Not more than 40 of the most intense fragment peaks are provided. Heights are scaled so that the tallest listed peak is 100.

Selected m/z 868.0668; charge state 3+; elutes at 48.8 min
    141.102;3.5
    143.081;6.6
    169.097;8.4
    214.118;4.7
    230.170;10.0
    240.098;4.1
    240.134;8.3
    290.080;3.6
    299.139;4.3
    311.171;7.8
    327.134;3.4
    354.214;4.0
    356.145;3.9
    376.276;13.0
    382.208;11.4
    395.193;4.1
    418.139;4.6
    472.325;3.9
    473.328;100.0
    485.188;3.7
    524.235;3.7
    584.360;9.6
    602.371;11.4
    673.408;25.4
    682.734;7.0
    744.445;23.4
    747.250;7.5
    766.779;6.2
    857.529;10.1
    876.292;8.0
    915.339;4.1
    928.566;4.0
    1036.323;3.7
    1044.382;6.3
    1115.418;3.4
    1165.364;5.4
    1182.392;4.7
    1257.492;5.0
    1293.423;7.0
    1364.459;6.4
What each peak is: y1 +K[TMT6plex] at 376.28 | y2 +P at 473.33 | y3 +E at 602.37 | y4 +A at 673.41 | y5 +A at 744.45 | y6 +L at 857.53 | y7 +A at 928.57 | b2 +AA at 143.08 | b3 +A at 214.12 | b4 +P at 311.17 | b5 +A at 382.21 | b12 at 1257.49 | y3-H2O at 584.36 | a5 at 354.21 | int AP-CO at 141.10 | int AP at 169.10 | int AAP at 240.13 | int EC[Carbamidomethyl] at 290.08 | int PEE at 356.15 | int PAPE at 395.19 | int C[Carbamidomethyl]EQ at 418.14 | int PEEE at 485.19 | int PAPEE at 524.24 | int PEEEM[Oxidation]D at 747.25 | tag ion at 230.17
Best candidate: AAAPAPEEEM[Oxidation]DEC[Carbamidomethyl]EQALAAEPK[TMT6plex]
Chance of being right: 95%
Other candidates: none in contention
Modified residues: oxidation on M10, carbamidomethylation on C13 and a TMT 6/10/11-plex tag on K22; Monoisotopic mass: 2601.1777 Da; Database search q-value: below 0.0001; Species: Mus musculus; Precursor neutral mass: 2601.179 Da

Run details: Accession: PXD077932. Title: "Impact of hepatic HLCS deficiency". Sample from Mus musculus. Recorded for this sample: run type: fraction series; material: liver; genotype: Hlcs floxed; time: 24 h fasted; tmt mix: eGFP-injected control and iCre-injected Hlcs liver knockout; fraction: 22. Protein cleavage by trypsin. Fragmentation was carried out by HCD, with Orbitrap Fusion Lumos as the instrument.